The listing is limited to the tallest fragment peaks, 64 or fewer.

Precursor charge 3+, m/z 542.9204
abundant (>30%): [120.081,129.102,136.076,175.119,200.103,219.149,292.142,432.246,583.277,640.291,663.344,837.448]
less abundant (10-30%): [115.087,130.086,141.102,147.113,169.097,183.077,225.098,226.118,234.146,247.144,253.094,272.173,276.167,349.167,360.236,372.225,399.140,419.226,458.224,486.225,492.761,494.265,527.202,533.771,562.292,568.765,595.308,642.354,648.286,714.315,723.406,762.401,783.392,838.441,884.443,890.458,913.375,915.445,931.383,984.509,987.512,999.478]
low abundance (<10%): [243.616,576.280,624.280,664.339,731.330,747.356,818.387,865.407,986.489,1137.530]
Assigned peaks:
| m/z | ion |
|---|---|
| 175.119 | y1 +R |
| 349.167 | y2 +C(+71.04) |
| 486.225 | y3 +H |
| 243.616 | y3²⁺ |
| 583.277 | y4 +P |
| 292.142 | y4²⁺ |
| 783.392 | y6 +SL |
| 884.443 | y7 +T |
| 999.478 | y8 +D |
| 568.765 | y9²⁺ +H |
| 200.103 | b2 +AQ |
| 931.383 | b8 |
| 624.280 | y10-NH3²⁺ |
| 183.077 | b2-NH3 |
| 913.375 | b8-H2O |
| 136.076 | imm(Y) |
Rank 1: AQYQHDTSLPHC(+71.04)R
Estimated probability: 90%
Modified residues: propionamide on C12
Precursor error: +1.5 ppm
Intensity explained: 31%
Cleavages seen: 10 of 12
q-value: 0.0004
Protein's organism: Homo sapiens

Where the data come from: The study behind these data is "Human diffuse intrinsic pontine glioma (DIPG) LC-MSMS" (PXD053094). The origin of the sample is Homo sapiens. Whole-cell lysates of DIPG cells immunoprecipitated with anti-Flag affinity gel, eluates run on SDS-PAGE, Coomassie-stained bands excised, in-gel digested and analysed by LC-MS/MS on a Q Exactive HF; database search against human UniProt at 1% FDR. The sample: material: anti-Flag immunoprecipitate from whole-cell lysate; extract: Flag affinity pull-down, SDS-PAGE gel bands. Protein cleavage by trypsin. Acquisition details: instrument Q Exactive HF, fragmentation HCD.